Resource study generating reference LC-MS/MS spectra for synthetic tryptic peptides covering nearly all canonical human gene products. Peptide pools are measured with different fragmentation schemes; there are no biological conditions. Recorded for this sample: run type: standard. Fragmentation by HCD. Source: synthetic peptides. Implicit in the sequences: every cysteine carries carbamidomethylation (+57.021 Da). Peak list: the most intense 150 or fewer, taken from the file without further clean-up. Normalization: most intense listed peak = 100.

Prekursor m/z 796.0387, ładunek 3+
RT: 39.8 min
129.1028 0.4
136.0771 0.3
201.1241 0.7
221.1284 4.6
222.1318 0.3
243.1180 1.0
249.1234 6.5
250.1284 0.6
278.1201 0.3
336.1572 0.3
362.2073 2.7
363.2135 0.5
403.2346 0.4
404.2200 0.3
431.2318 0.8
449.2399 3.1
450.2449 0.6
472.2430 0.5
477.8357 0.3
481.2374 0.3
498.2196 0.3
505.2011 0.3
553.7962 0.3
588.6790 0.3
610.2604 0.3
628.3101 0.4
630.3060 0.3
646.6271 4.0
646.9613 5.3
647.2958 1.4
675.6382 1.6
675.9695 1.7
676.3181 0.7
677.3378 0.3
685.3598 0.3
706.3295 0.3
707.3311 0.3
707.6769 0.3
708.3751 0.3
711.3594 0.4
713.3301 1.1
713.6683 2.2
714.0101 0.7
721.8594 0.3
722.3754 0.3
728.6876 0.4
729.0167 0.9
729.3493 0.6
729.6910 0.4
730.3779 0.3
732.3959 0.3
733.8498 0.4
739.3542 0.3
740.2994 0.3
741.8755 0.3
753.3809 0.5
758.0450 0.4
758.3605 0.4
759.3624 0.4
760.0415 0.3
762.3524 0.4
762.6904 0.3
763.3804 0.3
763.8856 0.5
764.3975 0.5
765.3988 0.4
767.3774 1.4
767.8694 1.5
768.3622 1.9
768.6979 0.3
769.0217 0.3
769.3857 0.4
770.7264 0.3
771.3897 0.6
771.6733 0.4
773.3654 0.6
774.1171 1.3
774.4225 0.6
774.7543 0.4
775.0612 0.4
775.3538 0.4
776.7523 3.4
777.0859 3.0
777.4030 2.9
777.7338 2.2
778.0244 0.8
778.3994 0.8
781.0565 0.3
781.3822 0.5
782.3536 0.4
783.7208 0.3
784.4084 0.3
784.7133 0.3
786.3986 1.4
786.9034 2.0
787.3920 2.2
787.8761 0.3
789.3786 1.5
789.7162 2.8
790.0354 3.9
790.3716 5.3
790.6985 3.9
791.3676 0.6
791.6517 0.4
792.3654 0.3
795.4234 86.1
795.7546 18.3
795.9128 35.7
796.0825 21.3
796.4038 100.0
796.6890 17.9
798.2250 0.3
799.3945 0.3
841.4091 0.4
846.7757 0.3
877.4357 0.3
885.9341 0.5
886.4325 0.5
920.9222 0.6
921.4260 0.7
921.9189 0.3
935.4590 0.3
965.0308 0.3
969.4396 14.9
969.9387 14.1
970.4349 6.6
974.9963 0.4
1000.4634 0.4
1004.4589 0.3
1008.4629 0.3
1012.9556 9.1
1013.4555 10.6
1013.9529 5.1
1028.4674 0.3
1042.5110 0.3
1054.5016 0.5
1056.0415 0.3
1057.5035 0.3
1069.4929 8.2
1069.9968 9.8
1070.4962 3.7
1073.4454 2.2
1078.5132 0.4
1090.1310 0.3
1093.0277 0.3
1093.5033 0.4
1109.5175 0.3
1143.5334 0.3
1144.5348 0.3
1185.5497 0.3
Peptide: TFLSPCVDDCGPYGQCKLLR
Confidence: 0.90
PTMs: only the fixed ones; Chemical formula: C102H160N28O32S3; Theoretical neutral mass: 2385.0916 Da; Intensity explained: 26%; Bonds covered: 7 of 19; Measured neutral mass: 2385.094 Da; Stretches of unproven order: V7-D8, D9-R20
Labelled peaks: y12²⁺ = 733.8498; y15²⁺ = 920.9222; y16²⁺ = 969.4396; y17²⁺ = 1012.9556; y17³⁺ = 675.6382; y18²⁺ = 1069.4929; y18³⁺ = 713.3301; y19³⁺ = 762.3524; b2 = 249.1234; b3 = 362.2073; b4 = 449.2399; b6 = 706.3295; y13-H2O²⁺ = 782.3536; b4-H2O = 431.2318; b7-H2O = 787.3920; a2 = 221.1284; prec-H2O³⁺ = 790.0354; internal LS = 201.1241; Imm-Y = 136.0771; a2 isotope = 222.1318; b2 isotope = 250.1284; b3 isotope = 363.2135; b4 isotope = 450.2449; y17³⁺ isotope = 675.9695; b6 isotope = 707.3311; y18³⁺ isotope = 713.6683; y19³⁺ isotope = 762.6904; prec-H2O³⁺ isotope = 790.3716; y15²⁺ isotope = 921.4260; y16²⁺ isotope = 969.9387; y16²⁺ 2nd isotope = 970.4349; y17²⁺ isotope = 1013.4555; y17²⁺ 2nd isotope = 1013.9529; y18²⁺ isotope = 1069.9968; y18²⁺ 2nd isotope = 1070.4962